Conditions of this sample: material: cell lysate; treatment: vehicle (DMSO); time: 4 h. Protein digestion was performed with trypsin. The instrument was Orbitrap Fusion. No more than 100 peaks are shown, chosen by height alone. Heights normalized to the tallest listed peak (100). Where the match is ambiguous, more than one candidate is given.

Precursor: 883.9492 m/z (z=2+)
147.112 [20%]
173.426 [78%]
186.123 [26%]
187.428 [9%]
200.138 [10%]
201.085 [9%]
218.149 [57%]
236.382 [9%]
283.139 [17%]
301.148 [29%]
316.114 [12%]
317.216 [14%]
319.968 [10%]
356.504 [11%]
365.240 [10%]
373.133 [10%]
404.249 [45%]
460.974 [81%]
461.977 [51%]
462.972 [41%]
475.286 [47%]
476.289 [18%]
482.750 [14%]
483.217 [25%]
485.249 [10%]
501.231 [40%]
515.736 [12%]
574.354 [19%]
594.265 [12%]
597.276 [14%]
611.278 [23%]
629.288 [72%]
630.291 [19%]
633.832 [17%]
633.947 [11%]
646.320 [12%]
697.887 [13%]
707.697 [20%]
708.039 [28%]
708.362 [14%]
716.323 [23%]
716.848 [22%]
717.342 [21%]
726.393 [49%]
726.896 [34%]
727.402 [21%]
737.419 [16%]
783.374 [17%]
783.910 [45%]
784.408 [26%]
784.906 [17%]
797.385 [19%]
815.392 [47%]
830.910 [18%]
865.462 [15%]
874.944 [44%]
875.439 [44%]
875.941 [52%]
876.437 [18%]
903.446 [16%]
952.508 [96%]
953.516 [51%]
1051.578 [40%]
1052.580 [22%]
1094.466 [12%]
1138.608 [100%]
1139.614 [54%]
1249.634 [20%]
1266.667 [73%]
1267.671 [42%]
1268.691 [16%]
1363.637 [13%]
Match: AEDGKQSVSQYVASVAK 0.99
Molecular formula: C75H123N21O28
Monoisotopic mass: 1765.8846 Da
Backbone bonds with an ion: 15 of 16
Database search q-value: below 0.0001
Taxon: Enterocloster hominis
Precursor neutral mass: 1765.884 Da
Peak labels: 147.112 y1, 186.123 int. GK, 200.138 y2-H2O, 201.085 b2, 218.149 y2, 301.148 int. DGK, 316.114 b3, 317.216 y3, 373.133 b4, 404.249 y4, 475.286 y5, 476.289 y5 13C, 483.217 b5-H2O, 501.231 b5, 515.736 b10^2, 574.354 y6, 597.276 b11^2, 611.278 b6-H2O, 629.288 b6, 630.291 b6 13C, 633.832 y12^2, 697.887 y13^2, 716.323 b7, 716.848 b14-H2O^2, 726.393 y14^2, 726.896 y14^2 13C, 727.402 y14^2 13C2, 737.419 y7, 783.910 y15^2, 784.408 y15^2 13C, 784.906 y15^2 13C2, 797.385 b8-H2O, 815.392 b8, 865.462 y8, 874.944 precursor-H2O^2, 875.439 precursor-H2O^2 13C, 875.941 precursor-H2O^2 13C2, 876.437 precursor-H2O^2 13C3, 952.508 y9, 953.516 y9 13C, 1051.578 y10, 1052.580 y10 13C, 1138.608 y11, 1139.614 y11 13C, 1249.634 y12-NH3, 1266.667 y12, 1267.671 y12 13C, 1363.637 b13